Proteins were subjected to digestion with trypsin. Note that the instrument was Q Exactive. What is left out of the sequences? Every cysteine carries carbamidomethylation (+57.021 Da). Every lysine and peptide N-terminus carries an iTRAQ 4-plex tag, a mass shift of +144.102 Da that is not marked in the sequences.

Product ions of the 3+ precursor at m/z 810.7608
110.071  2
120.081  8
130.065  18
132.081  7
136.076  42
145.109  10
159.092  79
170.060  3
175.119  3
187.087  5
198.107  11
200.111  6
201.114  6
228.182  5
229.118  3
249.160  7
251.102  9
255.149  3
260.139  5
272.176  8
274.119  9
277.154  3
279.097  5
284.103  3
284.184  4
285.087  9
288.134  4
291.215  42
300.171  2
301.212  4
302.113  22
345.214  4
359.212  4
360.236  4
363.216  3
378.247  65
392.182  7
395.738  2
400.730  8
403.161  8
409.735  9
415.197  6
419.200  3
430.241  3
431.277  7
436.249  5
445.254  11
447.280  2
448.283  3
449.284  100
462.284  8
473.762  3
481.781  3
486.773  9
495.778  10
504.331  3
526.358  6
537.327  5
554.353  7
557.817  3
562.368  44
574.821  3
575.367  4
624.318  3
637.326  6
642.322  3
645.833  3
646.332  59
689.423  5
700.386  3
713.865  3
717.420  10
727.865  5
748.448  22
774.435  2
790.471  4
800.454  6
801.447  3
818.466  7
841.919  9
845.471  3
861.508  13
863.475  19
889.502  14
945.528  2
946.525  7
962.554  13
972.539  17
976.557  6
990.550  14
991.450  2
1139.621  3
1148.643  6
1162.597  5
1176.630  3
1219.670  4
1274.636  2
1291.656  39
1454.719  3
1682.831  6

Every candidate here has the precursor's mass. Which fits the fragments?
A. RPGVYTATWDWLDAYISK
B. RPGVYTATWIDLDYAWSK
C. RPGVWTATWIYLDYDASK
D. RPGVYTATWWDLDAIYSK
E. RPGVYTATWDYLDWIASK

E, RPGVYTATWDYLDWIASK. A count of matched b and y ions gives 17 for A, 13 for B, 5 for C, 14 for D and 25 for E.

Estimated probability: 0.99
Peak labels: 136.076 -> immonium Y; 145.109 -> tag ion; 159.092 -> immonium W; 229.118 -> int(LD); 249.160 -> int(YL-CO); 251.102 -> int(DY-CO); 260.139 -> int(TW-CO); 272.176 -> int(WI-CO); 274.119 -> int(WD-CO); 277.154 -> int(YL); 279.097 -> int(DY); 288.134 -> int(TW); 291.215 -> y1; 300.171 -> int(WI); 301.212 -> b1; 302.113 -> int(WD); 359.212 -> b5(2+); 360.236 -> y2-H2O; 378.247 -> y2; 392.182 -> int(DYL); 400.730 -> b6-H2O(2+); 403.161 -> int(TWD); 409.735 -> b6(2+); 415.197 -> int(LDW); 431.277 -> y3-H2O; 436.249 -> b7-H2O(2+); 445.254 -> b7(2+); 449.284 -> y3; 486.773 -> b8-H2O(2+); 495.778 -> b8(2+); 526.358 -> a4; 537.327 -> b4-NH3; 554.353 -> b4; 562.368 -> y4; 637.326 -> b10-H2O(2+); 646.332 -> b10(2+); 689.423 -> a5; 700.386 -> b5-NH3; 717.420 -> b5; 727.865 -> b11(2+); 748.448 -> y5; 790.471 -> a6; 800.454 -> b6-H2O; 818.466 -> b6; 841.919 -> b13(2+); 845.471 -> y6-H2O; 861.508 -> a7; 863.475 -> y6; 889.502 -> b7; 962.554 -> a8; 972.539 -> b8-H2O; 976.557 -> y7; 990.550 -> b8; 1139.621 -> y8; 1176.630 -> b9; 1274.636 -> b10-NH3; 1291.656 -> b10; 1454.719 -> b11; 1682.831 -> b13